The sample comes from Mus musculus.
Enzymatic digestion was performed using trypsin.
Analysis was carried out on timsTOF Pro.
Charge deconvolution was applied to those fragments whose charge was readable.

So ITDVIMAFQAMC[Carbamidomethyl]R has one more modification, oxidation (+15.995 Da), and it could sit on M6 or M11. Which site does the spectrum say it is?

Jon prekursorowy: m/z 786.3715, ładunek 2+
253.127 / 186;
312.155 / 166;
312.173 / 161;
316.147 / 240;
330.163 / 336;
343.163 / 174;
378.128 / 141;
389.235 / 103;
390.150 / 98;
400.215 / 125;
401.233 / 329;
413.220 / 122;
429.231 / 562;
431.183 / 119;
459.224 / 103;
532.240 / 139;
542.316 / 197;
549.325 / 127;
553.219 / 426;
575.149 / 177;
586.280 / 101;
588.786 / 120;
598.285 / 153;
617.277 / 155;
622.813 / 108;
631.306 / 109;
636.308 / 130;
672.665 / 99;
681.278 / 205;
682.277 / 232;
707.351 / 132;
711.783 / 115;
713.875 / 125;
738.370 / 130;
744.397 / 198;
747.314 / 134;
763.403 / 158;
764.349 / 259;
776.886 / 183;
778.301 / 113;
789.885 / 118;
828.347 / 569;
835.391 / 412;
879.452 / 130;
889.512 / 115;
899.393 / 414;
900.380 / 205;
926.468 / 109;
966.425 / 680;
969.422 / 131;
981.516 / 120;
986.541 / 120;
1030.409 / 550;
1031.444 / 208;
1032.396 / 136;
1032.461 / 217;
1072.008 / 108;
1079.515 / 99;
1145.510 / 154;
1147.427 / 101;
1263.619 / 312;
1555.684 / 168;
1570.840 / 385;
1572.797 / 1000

y4 at 553.219, y6 at 828.347 and y7 at 899.393: consistent with M11, not with M6. The answer is M11, corresponding to ITDVIMAFQAM[Oxidation]C[Carbamidomethyl]R.

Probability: 99%
Explained peaks:
* 966.43 = y8-CH4SO
* 828.35 = y6
* 429.23 = b4
* 1030.41 = y8
* 553.22 = y4
* 899.39 = y7
* 330.16 = b3
* 764.35 = y6-CH4SO
* 316.15 = TDV internal
* 681.28 = y5
* 744.40 = b7
* 542.32 = b5
* 312.16 = b3-H2O
* 617.28 = y5-CH4SO
* 459.22 = DVIM internal
* 1079.52 = y9-CH4SO